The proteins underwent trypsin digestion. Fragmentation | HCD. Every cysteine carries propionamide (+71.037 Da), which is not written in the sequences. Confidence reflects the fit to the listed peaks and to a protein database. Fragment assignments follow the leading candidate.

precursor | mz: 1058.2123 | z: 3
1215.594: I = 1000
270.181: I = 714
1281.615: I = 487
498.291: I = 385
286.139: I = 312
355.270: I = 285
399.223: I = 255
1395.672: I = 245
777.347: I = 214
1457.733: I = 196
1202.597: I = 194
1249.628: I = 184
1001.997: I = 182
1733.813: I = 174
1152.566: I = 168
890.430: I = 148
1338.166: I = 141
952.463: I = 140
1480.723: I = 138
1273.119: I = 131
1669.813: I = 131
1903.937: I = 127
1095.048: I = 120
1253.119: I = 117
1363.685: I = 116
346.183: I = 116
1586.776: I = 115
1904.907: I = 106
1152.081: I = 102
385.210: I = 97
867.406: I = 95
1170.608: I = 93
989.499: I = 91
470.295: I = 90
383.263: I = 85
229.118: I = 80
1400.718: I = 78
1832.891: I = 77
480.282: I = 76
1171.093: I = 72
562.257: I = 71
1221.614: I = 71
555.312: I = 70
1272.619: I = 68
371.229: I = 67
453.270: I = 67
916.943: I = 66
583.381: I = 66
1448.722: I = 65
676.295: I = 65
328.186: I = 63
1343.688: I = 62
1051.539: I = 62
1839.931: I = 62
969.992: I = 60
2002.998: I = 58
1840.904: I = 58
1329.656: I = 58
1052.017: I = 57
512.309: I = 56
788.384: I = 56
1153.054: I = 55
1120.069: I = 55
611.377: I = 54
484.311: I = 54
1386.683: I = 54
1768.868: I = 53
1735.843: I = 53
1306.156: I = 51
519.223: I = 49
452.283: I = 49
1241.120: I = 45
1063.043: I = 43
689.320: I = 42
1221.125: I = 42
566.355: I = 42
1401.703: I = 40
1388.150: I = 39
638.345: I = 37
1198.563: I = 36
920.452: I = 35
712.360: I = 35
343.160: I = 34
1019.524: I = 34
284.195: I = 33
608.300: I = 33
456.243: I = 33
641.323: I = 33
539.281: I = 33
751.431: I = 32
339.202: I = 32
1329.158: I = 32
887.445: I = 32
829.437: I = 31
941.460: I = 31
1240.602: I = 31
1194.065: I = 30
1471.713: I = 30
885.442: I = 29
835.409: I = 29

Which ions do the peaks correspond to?
346.183: y3 +GNR
562.257: y5 +SE
676.295: y6 +N
777.347: y7 +T
890.430: y8 +I
989.499: y9 +V
1215.594: y11 +PE
608.300: y11(2+)
1343.688: y12 +K
1400.718: y13 +G
1457.733: y14 +G
1586.776: y15 +E
1733.813: y16 +M[Oxidation]
867.406: y16(2+)
1832.891: y17 +V
916.943: y17(2+)
1903.937: y18 +A
952.463: y18(2+)
2002.998: y19 +V
1001.997: y19(2+)
1051.539: y20(2+) +V
1095.048: y21(2+) +S
1152.081: y22(2+) +N
1202.597: y23(2+) +T
1253.119: y24(2+) +T
1281.615: y25(2+) +G
1338.166: y26(2+) +L
1395.672: y27(2+) +D
1480.723: y29(2+) +GI
270.181: b3 +VIG
383.263: b4 +I
498.291: b5 +D
611.377: b6 +L
1198.563: y11-17
1669.813: y16-64
835.409: y16-64(2+)
969.992: y19-64(2+)
1063.043: y21-64(2+)
1120.069: y22-64(2+)
1194.065: y23-17(2+)
1249.628: y25-64(2+)
1272.619: y25-18(2+)
1273.119: y25-17(2+)
1329.158: y26-18(2+)
1329.656: y26-17(2+)
1363.685: y27-64(2+)
1386.683: y27-18(2+)
1471.713: y29-18(2+)
480.282: b5-18
751.431: b8-18
1019.524: b21-17(2+)
355.270: a4
470.295: a5
583.381: a6
229.118: internal ID
284.195: internal IGI
286.139: internal GID
399.223: internal IGID

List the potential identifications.
VIGIDLGTTNSVVAVM[Oxidation]EGGKPEVITNSEGNR - 99%

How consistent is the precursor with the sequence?
Calculated m/z: 1058.2100; error: +2.2 ppm.